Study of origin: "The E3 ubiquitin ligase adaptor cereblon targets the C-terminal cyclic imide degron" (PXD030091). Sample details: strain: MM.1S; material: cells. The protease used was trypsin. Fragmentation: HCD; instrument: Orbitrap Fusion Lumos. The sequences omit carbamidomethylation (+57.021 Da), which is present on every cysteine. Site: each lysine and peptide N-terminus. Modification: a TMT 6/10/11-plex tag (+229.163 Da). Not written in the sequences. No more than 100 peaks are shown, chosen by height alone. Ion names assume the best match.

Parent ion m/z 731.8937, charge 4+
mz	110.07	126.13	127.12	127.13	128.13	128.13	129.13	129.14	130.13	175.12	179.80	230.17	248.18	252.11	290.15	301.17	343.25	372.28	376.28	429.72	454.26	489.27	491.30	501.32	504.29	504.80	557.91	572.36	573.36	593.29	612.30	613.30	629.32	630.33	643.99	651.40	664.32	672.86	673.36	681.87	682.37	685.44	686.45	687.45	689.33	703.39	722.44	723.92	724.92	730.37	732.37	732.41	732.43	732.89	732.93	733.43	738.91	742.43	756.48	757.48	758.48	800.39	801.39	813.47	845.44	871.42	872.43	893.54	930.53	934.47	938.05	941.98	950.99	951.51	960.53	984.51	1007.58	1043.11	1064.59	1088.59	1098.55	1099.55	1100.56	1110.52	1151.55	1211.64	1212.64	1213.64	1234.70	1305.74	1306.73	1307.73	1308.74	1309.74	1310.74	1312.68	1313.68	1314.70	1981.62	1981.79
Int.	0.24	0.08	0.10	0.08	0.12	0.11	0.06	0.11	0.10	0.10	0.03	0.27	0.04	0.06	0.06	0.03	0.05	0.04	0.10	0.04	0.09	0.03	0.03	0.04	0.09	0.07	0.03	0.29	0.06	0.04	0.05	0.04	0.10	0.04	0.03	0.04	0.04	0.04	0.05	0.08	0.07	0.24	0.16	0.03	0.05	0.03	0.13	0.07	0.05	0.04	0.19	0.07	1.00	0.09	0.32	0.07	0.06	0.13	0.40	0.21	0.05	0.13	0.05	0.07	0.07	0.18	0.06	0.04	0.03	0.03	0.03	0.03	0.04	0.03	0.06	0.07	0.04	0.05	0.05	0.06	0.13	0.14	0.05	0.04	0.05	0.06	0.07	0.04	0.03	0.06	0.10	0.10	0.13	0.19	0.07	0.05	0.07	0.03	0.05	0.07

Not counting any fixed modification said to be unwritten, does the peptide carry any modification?
No, none.

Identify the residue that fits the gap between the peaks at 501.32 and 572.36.
The spacing comes out at 71.04. That corresponds to alanine (A), residue mass 71.04.

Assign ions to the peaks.
756.48 [b6]; 572.36 [b4]; 230.17 [intact tag]; 685.44 [b5]; 110.07 [immonium H]; 757.48 [b6+i]; 871.42 [y8]; 686.45 [b5+i]; 1099.55 [y10+i]; 800.39 [y7]; 1098.55 [y10]; 128.13 [tag reporter]; 128.13 [tag reporter]; 129.14 [tag reporter]; 127.12 [tag reporter]; 175.12 [y1]; 629.32 [y5]; 130.13 [tag reporter]; 504.29 [b8²⁺]; 126.13 [tag reporter]; 681.87 [b12²⁺]; 127.13 [tag reporter]; 504.80 [b8²⁺+i]; 1313.68 [y12+i]; 1212.64 [y11+i]; 682.37 [b12²⁺+i]; 984.51 [y9]; 129.13 [tag reporter]; 252.11 [internal HN]; 872.43 [y8+i]; 290.15 [y2]; 1211.64 [y11]; 573.36 [b4+i]; 343.25 [b1]; 801.39 [y7+i]; 673.36 [b12-NH3²⁺]; 1312.68 [y12]; 1100.56 [y10+2i]; 612.30 [y5-NH3]; 758.48 [b6+2i]; 1007.58 [b8]; 893.54 [b7]; 501.32 [b3]; 672.86 [b12-H2O²⁺]; 1213.64 [y11+2i]; 630.33 [y5+i]; 687.45 [b5+2i]; 1314.70 [y12+2i]

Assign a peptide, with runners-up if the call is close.
LASALAHNPNSGLHTINLAGNPLEDR
Certainty: 99%